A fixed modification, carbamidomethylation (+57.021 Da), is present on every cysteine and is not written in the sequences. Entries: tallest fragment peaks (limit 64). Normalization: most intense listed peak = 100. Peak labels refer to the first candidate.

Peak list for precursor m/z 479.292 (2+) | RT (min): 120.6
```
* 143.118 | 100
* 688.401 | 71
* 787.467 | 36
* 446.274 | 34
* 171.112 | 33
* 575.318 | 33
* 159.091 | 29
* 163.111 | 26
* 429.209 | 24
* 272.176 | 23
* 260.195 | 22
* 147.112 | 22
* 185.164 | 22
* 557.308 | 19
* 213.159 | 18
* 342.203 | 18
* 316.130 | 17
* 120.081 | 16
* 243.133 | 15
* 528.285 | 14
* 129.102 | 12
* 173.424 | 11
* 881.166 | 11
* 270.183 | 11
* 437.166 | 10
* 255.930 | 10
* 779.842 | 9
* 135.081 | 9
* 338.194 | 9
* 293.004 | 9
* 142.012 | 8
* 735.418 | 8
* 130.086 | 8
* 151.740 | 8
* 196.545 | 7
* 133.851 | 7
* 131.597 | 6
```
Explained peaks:
- y1, 147.112
- y2, 260.195
- y3, 446.274
- y4, 575.318
- y5, 688.401
- y6, 787.467
- b2, 171.112
- b3, 270.183
- y1-H2O, 129.102
- y1-NH3, 130.086
- y4-H2O, 557.308
- a2, 143.118
- int(LV-CO), 185.164
- int(LV), 213.159
- int(LE), 243.133
- int(EW), 316.130
- int(VLE), 342.203
- int(LEW), 429.209
- imm(W), 159.091
Top hit: GLVLEWIK, probability 99%
Formula: C47H76N10O11 | Explained intensity: 73% | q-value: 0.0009 | Termini: one end was not made by the enzyme | Order taken from the database: G1-L2

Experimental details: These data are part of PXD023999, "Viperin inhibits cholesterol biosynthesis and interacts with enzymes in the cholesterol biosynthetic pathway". Organism: Homo sapiens. Sample conditions: strain: HEK293T; material: cells; genotype: 3x-FLAG empty vector; treatment: anti-FLAG pull-down; extract: anti-FLAG immunoprecipitation. The peptides result from digestion with trypsin. MS instrument: Orbitrap Fusion | fragmentation: HCD.